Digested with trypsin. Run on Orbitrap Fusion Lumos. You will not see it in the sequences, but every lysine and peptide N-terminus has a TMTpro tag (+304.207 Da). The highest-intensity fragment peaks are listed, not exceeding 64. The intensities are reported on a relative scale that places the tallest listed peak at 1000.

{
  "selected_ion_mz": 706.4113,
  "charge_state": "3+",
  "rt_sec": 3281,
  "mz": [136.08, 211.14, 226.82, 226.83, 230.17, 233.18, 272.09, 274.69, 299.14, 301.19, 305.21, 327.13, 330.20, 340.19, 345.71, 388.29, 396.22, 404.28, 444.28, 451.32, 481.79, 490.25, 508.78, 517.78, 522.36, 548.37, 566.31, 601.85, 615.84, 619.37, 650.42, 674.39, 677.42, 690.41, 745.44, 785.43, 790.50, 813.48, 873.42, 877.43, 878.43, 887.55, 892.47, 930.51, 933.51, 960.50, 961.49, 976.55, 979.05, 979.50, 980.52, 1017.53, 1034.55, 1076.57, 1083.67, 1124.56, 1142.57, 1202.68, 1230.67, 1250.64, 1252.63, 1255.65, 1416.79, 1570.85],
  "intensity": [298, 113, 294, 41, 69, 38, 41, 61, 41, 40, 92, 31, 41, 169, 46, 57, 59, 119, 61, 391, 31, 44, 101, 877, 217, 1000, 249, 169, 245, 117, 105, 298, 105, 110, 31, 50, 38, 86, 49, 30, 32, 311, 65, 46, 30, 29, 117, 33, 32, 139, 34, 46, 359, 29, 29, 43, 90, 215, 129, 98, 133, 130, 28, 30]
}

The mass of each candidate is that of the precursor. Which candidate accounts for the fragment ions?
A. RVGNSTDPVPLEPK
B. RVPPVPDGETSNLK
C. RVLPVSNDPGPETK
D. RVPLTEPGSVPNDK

RVGNSTDPVPLEPK, labeled A. Matching the b and y ions to the spectrum gives 14 for A, 1 for B, 1 for C and 1 for D.

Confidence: 98%
Fragment assignments: 451.32: y1+, 548.37: y2+, 274.69: y2++, 677.42: y3+, 790.50: y4+, 887.55: y5+, 444.28: y5++, 1083.67: y7+, 1034.55: b7+, 517.78: b7++, 566.31: b8++, 1230.67: b9+, 615.84: b9++, 785.43: b12++, 330.20: y3-H2O++, 1017.53: b7-NH3+, 508.78: b7-H2O++, 1202.68: a9+, 211.14: int PL, 340.19: int PLE, 305.21: tag ion